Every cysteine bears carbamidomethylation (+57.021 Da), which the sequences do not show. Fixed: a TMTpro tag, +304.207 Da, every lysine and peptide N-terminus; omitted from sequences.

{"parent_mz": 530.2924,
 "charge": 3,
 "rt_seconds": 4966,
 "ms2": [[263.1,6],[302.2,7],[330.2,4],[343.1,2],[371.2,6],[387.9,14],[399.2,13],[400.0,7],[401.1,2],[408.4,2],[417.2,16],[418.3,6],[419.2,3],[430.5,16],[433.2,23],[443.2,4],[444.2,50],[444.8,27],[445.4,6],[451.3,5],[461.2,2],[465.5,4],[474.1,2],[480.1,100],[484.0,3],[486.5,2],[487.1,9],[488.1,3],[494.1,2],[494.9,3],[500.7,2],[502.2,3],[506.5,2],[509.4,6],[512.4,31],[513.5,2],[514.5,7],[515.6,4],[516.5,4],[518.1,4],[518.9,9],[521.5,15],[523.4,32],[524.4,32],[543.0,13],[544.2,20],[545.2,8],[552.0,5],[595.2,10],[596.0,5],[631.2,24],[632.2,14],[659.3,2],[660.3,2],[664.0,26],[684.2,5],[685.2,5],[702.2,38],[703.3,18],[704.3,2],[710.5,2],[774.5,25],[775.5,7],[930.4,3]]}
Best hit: ILQDIASGSHPF
Assignment confidence: almost certain
Modifications: only the fixed ones
Matched intensity: 58%
Bonds covered: 8 of 11
Termini: one end was not made by the enzyme
Explained peaks:
480.1 → b6++
444.2 → b5++
702.2 → y7
523.4 → b7++
664.0 → b10++
774.5 → b4
631.2 → y6
544.2 → y5
703.3 → y7 isotope
387.9 → b4++
399.2 → y8-H2O++
543.0 → b8-H2O++
595.2 → b9++
487.1 → y4
545.2 → y5 isotope
775.5 → b4 isotope
263.1 → y2
684.2 → y7-H2O
488.1 → y4 isotope
930.4 → y9
659.3 → b3
408.4 → y8++

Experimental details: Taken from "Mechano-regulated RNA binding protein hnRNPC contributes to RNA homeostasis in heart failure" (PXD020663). In terms of species, the sample is from Homo sapiens. The enzyme used for digestion was trypsin. The instrument in this experiment was Orbitrap Fusion Lumos; ions were fragmented by CID. Expect fragment mass errors of up to 0.5 m/z.